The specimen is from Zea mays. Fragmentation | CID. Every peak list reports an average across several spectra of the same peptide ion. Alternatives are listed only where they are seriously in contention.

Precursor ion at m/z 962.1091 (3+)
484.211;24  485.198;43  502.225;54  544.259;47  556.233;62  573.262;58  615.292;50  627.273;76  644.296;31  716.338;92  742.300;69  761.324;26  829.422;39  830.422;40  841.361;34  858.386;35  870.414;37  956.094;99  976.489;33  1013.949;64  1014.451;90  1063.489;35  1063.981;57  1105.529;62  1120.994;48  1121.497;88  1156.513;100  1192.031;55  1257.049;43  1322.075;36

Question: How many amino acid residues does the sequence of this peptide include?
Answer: It has 26 residues.

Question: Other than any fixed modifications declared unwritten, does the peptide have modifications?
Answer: Yes. The peptide carries the following: deamidation on N11.

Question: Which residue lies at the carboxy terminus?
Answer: Arginine (R).

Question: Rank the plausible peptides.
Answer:
1) QLMEAADVDGN(+0.98)GSIDYVEFITATMHR (99%)

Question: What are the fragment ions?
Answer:
544.26  y4
615.29  y5
716.34  y6
829.42  y7
976.49  y8
1105.53  y9
870.41  y15^2
1013.95  y18^2
1063.49  y19^2
1120.99  y20^2
1156.51  y21^2
1192.03  y22^2
1322.08  y24^2
502.23  b4
573.26  b5
644.30  b6
858.39  b8
484.21  b4-H2O
485.20  b4-NH3
556.23  b5-NH3
627.27  b6-NH3
742.30  b7-NH3
841.36  b8-NH3
956.09  precursor-H2O^3
830.42  y7 isotope
1014.45  y18^2 isotope
1063.98  y19^2 isotope
1121.50  y20^2 isotope

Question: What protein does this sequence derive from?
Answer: Calcium-dependent protein kinase 2 (CPK2, P49101), residues 409 to 434.

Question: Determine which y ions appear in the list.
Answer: y4, y5, y6, y7, y8, y9, y15, y18, y19, y20, y21, y22 and y24.

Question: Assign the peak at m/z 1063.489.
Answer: At m/z 1063.489 the ion is y19^2, which denotes the last 19 residues (VDGNGSIDYVEFITATMHR), charge 2+.

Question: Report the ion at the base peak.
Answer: That peak, m/z 1156.513, is y21^2: the last 21 residues (ADVDGNGSIDYVEFITATMHR), charge 2+.